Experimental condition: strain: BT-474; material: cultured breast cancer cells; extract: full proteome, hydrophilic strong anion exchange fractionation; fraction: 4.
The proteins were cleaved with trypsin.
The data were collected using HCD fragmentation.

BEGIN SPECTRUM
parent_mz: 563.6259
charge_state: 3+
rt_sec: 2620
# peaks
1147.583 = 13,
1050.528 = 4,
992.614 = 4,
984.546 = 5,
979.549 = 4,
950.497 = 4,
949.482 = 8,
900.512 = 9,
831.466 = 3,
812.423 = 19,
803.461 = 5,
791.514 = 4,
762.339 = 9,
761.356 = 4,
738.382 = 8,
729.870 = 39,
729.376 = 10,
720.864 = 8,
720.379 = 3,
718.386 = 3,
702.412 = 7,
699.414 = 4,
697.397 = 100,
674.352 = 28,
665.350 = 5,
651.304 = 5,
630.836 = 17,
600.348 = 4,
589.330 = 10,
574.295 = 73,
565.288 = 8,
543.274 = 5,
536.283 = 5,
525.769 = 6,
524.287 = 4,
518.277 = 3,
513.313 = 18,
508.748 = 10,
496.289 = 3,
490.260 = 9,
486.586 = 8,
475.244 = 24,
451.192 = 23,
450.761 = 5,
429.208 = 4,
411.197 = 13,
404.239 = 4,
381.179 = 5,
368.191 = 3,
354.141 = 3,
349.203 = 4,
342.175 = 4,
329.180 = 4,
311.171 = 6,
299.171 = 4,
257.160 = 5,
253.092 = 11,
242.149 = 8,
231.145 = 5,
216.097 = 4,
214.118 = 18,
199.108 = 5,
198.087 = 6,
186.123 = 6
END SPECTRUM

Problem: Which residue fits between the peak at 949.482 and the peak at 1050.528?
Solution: The gap comes to 101.046. The residue that fits is threonine (T), residue mass 101.048.

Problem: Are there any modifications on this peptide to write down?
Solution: Modified: yes (carbamylation on the N-terminus).

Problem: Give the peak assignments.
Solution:
186.123: a2
198.087: QS-H2O internal
199.108: PT internal
214.118: b2
216.097: QS internal
242.149: LQ internal
253.092: HD internal
257.160: y4++
311.171: LQS-H2O internal
329.180: LQS internal
342.175: b3
349.203: y6++
354.141: THD internal
411.197: b4-H2O
429.208: b4
451.192: PTHD internal
475.244: y8++
496.289: y4-NH3
513.313: y4
525.769: y9++
565.288: y10-H2O++
574.295: y10++
600.348: y5
630.836: y11++
665.350: y12-H2O++
674.352: y12++
697.397: y6
729.376: y13-H2O++
729.870: y13-NH3++
738.382: y13++
812.423: y7
949.482: y8
1050.528: y9
1147.583: y10

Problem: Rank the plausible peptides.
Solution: [+43.0058]-GLQSLPTHDPSPLQR (prob. 99%)

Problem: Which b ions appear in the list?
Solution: b2, b3 and b4.

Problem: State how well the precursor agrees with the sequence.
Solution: Theoretical m/z = 563.6287, thus error = -4.9 ppm.

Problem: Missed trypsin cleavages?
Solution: No missed cleavages.

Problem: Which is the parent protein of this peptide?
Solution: Receptor tyrosine-protein kinase erbB-2 (ERBB2, P04626), residues 1097 to 1111.